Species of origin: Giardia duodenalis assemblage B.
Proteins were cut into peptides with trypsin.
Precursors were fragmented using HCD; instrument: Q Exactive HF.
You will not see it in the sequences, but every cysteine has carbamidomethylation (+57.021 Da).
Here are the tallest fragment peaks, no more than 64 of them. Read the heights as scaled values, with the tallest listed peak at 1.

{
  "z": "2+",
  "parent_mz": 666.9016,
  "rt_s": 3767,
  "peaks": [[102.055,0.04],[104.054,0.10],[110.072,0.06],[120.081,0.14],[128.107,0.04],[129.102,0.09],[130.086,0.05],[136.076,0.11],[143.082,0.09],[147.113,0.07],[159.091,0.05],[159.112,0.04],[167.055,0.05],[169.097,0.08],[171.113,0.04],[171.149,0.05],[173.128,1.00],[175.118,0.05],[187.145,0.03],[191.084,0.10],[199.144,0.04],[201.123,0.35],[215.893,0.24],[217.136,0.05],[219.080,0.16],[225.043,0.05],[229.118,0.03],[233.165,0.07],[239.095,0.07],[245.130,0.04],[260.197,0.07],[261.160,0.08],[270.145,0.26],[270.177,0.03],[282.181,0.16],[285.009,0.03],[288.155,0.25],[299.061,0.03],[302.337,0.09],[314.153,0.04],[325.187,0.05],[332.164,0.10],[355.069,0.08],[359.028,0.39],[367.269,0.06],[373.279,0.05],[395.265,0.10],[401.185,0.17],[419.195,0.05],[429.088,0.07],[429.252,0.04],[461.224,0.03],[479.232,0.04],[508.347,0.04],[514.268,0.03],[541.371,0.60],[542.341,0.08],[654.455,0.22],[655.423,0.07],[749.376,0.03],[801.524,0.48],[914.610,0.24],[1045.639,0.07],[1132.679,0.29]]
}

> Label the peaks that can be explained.
147.113 (y1 +K); 260.197 (y2 +L); 373.279 (y3 +L); 541.371 (y5 +PA); 654.455 (y6 +L); 801.524 (y7 +F); 914.610 (y8 +L); 1045.639 (y9 +M); 1132.679 (y10 +S); 201.123 (b2 +SI); 288.155 (b3 +S); 419.195 (b4 +M); 129.102 (y1-H2O); 130.086 (y1-NH3); 270.145 (b3-H2O); 401.185 (b4-H2O); 514.268 (b5-H2O); 173.128 (a2); 169.097 (internal PA); 191.084 (internal SM-CO); 217.136 (internal ML-CO); 219.080 (internal SM); 233.165 (internal LF-CO); 245.130 (internal ML); 261.160 (internal LF); 282.181 (internal LPA); 314.153 (internal ISM-H2O); 332.164 (internal ISM); 395.265 (internal LPAL); 429.252 (internal FLPA); 479.232 (internal SMLF); 104.054 (immonium M); 120.081 (immonium F)

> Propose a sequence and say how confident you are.
SISMLFLPALLK (99%)

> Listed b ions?
b2, b3 and b4.

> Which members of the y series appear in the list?
y1, y2, y3, y5, y6, y7, y8, y9 and y10.